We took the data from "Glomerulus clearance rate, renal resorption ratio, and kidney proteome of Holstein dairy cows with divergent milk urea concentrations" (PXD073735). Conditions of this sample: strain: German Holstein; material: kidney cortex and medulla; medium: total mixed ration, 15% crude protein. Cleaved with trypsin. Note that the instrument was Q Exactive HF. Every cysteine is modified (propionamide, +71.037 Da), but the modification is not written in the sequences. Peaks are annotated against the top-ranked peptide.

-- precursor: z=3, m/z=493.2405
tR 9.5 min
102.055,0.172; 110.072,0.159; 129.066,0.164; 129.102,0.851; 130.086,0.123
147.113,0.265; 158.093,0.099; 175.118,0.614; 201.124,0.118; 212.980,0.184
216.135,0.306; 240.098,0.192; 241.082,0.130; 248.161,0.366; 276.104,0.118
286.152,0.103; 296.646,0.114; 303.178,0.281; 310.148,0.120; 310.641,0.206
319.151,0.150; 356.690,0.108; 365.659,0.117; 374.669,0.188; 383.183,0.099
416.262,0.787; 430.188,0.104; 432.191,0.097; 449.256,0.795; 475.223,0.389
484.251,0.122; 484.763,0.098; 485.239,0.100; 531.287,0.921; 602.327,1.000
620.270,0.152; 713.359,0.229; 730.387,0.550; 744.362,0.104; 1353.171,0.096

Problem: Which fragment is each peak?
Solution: 102.055 [imm. E], 158.093 [y1-NH3], 175.118 [y1], 216.135 [b2], 276.104 [internal M(ox)Q], 286.152 [y2-NH3], 303.178 [y2], 310.641 [b5(2+)], 356.690 [y6-H2O(2+)], 365.659 [b6-H2O(2+)], 374.669 [b6(2+)], 416.262 [y3], 430.188 [b7-NH3(2+)], 485.239 [y8-H2O(2+)], 531.287 [y4], 602.327 [y5], 620.270 [b5], 713.359 [y6-NH3], 730.387 [y6]

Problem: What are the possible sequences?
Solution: SKM(ox)QEQQADLQR, probability 0.99